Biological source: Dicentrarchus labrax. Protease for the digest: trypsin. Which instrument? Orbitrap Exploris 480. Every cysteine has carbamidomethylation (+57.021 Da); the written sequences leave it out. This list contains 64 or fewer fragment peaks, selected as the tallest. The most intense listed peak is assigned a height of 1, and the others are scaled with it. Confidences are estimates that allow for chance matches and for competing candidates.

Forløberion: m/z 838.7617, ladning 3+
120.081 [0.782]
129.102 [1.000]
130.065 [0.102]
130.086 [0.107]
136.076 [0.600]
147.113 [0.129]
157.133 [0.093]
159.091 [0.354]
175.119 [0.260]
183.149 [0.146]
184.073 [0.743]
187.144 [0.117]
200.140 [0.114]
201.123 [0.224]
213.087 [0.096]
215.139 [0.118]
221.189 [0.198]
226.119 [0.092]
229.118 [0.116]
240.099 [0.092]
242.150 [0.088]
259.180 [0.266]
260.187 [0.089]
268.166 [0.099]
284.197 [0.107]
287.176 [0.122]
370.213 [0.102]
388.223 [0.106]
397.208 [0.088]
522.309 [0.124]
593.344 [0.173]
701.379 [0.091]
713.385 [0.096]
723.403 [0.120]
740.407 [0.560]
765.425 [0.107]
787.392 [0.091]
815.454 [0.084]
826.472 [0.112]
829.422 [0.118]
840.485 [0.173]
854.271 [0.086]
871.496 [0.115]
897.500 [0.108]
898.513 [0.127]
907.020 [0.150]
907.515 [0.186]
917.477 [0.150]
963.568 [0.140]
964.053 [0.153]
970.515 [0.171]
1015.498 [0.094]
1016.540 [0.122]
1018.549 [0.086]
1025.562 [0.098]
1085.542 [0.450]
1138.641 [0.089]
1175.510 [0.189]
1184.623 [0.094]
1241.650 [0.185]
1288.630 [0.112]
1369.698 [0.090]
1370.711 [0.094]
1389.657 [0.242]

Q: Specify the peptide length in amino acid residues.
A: 22 amino acid residues.

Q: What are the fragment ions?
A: 120.081 (immonium F); 175.119 (y1); 201.123 (a2); 229.118 (b2); 522.309 (y4); 593.344 (y5); 713.385 (b6); 740.407 (y6); 917.477 (b8); 970.515 (y8); 1016.540 (b9); 1085.542 (y9); 1184.623 (y10); 1241.650 (y11); 1369.698 (y12); 1370.711 (y12 13C)

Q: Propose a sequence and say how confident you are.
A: {"DIKDLQFGVEQGVDMVFASFIR": 0.99}